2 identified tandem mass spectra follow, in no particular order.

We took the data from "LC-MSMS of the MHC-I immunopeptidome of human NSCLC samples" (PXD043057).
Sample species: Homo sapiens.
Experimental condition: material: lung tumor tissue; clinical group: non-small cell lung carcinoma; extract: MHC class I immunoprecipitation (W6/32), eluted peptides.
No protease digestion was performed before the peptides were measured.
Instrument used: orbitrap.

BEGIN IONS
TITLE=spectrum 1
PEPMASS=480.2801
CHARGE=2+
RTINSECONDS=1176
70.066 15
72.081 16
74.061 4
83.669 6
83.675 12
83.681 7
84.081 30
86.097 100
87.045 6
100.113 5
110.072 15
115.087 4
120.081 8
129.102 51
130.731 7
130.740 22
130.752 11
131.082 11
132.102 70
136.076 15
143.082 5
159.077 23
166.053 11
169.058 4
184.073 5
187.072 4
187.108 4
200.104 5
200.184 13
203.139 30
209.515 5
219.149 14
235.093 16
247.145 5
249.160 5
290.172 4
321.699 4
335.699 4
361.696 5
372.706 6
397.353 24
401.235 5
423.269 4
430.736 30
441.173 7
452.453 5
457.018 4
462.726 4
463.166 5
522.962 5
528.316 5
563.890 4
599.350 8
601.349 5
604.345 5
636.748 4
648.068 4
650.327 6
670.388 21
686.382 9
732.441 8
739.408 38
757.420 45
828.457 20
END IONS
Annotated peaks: 132.102 is y1 +L, 203.139 is y2 +A, 290.172 is y3 +S, 528.316 is b5, 599.350 is b6 +A, 670.388 is b7 +A, 335.699 is b7^2+, 757.420 is b8 +S, 828.457 is b9 +A, 739.408 is b8-H2O, 115.087 is AA-CO internal, 131.082 is AS-CO internal, 143.082 is AA internal, 159.077 is AS internal, 84.081 is immonium K-NH3, 86.097 is immonium L/I
Rank 1: KKAEAAASAL
Confidence in the match: fairly confident
Molecular formula: C41H74N12O14 | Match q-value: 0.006

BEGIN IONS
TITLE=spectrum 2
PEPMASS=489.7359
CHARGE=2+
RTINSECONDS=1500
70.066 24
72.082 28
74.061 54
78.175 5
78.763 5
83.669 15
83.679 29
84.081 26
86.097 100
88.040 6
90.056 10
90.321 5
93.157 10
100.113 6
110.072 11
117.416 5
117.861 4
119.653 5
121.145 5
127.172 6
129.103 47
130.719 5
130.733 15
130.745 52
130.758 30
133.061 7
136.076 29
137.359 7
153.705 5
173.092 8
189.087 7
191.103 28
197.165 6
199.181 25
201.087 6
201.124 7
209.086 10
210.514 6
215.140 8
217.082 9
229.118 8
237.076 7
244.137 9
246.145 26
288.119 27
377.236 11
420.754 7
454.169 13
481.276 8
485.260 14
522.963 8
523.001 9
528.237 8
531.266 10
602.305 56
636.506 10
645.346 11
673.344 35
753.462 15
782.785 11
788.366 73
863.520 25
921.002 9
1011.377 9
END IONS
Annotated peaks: 90.056 is y1 +A, 191.103 is y2 +T, 244.137 is b2 +RS, 531.266 is b4 +WT, 602.305 is b5 +A, 673.344 is b6 +A, 788.366 is b7 +D, 173.092 is y2-H2O, 288.119 is y3-H2O, 645.346 is a6, 74.061 is immonium T, 88.040 is immonium D
Rank 1: RSWTAADTA
Confidence in the match: fairly confident
Molecular formula: C41H63N13O15 | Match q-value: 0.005